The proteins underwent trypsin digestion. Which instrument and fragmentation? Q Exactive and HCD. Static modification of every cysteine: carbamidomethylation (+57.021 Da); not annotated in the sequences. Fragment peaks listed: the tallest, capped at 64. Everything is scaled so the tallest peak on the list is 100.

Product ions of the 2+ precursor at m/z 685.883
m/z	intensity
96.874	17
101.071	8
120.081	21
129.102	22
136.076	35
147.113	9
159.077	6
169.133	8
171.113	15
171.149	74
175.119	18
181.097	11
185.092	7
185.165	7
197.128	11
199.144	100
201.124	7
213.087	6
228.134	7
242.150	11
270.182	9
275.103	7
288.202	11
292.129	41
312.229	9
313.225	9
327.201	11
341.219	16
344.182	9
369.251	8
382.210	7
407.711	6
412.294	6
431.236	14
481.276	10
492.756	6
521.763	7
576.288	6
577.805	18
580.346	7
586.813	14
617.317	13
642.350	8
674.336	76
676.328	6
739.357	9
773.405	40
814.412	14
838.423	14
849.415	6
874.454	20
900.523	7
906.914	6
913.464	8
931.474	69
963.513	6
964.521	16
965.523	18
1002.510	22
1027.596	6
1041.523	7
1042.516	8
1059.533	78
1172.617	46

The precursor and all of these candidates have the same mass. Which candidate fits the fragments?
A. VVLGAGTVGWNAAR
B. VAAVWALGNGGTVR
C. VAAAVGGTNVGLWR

The answer is A, VVLGAGTVGWNAAR. Series b and y, matched ions: 14 for A, 4 for B and 3 for C.

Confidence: very strong, 99%
Assigned peaks:
- 175.119: y1
- 431.236: y4
- 617.317: y5
- 674.336: y6
- 773.405: y7
- 874.454: y8
- 931.474: y9
- 1002.510: y10
- 1059.533: y11
- 1172.617: y12
- 586.813: y12^2
- 199.144: b2
- 312.229: b3
- 369.251: b4
- 913.464: y9-H2O
- 492.756: y10-H2O^2
- 1041.523: y11-H2O
- 1042.516: y11-NH3
- 577.805: y12-H2O^2
- 580.346: b7-H2O
- 171.149: a2
- 159.077: int(GT)
- 171.113: int(LG)
- 201.124: int(TV)
- 242.150: int(LGA)
- 270.182: int(VLG)
- 341.219: int(VLGA)